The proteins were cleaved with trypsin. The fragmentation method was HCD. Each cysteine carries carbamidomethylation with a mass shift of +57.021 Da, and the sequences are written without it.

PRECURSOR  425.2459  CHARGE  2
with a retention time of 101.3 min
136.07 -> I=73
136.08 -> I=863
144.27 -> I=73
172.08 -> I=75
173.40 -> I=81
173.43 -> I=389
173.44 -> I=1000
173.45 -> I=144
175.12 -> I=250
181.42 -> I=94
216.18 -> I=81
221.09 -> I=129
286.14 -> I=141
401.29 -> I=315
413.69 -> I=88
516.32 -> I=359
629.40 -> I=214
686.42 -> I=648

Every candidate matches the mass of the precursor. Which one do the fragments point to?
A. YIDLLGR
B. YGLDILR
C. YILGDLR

B, peptide YGLDILR.

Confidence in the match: 99%
Assignments: imm. Y at 136.08, y6 at 686.42, y4 at 516.32, y3 at 401.29, y1 at 175.12, y5 at 629.40, internal-GLD at 286.14, b2 at 221.09